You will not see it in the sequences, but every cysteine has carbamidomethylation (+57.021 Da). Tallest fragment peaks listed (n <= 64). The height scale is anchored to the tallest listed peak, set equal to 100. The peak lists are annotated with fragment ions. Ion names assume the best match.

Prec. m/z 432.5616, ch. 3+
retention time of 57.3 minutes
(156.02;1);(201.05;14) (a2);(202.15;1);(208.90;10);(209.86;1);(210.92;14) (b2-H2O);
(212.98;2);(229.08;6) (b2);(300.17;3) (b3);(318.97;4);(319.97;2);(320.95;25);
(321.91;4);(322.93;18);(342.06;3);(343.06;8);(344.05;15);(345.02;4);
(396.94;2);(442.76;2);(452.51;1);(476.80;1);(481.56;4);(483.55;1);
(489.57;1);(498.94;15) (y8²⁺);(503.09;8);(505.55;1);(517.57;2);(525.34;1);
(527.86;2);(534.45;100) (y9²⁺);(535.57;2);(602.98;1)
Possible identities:
* DIAIQQSDIRH: fairly confident
Modifications: none | Elemental formula: C54H90N18O19 | Theoretical neutral mass: 1294.6630 Da | Error: +0.0 ppm | Explained intensity: 54% | Backbone bonds with an ion: 2 of 10 | Organism: Schizosaccharomyces pombe | Observed mass: 1294.663 Da | Stretches of unproven order: D1-I2, I4-H11

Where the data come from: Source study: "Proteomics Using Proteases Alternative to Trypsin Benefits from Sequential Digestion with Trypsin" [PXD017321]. Species of origin: Schizosaccharomyces pombe OY26. The sample: strain: oy26; material: whole cell lysate; extract: in-gel digest with GluC. Proteolytic enzyme: Glu-C. Acquisition details: instrument LTQ Orbitrap Elite, fragmentation CID. Fragment masses are of low resolution, good to about 0.5 m/z.